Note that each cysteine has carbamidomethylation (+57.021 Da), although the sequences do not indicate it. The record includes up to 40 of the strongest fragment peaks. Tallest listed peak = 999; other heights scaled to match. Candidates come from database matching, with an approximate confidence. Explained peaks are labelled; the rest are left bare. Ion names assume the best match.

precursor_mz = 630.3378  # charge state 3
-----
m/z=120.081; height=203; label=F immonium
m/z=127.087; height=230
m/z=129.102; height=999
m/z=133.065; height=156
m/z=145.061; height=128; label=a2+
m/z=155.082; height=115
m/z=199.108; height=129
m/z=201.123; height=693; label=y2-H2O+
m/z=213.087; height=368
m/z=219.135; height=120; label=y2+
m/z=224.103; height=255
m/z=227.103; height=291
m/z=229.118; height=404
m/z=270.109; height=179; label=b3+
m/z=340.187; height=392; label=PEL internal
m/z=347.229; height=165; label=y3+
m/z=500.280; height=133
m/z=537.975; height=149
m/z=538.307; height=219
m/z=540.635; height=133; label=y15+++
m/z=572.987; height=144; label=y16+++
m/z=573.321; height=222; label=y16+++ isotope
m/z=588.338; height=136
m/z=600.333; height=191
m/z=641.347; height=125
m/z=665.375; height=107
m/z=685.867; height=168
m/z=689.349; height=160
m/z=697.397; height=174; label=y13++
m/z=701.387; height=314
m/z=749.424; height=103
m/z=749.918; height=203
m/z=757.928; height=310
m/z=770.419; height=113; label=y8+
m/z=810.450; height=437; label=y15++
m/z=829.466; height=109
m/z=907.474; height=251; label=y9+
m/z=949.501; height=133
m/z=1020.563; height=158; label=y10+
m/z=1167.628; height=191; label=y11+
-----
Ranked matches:
1. DGPPELLFIHGGHTAKIS: fairly high, 90%
Mods: none | Formula: C86H133N23O25 | Monoisotopic mass: 1887.9843 Da | Mass error: +3.8 ppm | Matched intensity: 40% | Bond coverage: 9 of 17 | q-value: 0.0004 | Protein: Probable histone-binding protein Caf1 (LOC113509042, A0A7E5X604) | Protein's organism: Trichoplusia ni | Precursor neutral mass: 1887.992 Da

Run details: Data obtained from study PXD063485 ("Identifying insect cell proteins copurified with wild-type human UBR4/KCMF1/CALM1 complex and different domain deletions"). Source organism: Trichoplusia ni. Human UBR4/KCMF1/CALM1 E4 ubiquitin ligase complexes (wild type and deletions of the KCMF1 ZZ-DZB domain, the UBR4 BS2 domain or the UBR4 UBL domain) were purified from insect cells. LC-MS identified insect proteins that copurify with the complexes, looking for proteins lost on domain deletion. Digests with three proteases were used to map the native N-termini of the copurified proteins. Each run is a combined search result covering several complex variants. The sample: strain: High Five cells; material: purified recombinant human UBR4/KCMF1/CALM1 complex with copurified insect proteins; extract: HisTrap affinity and size-exclusion purification. Cleaved with Asp-N. Instrument = Orbitrap Exploris 480; fragmentation = HCD.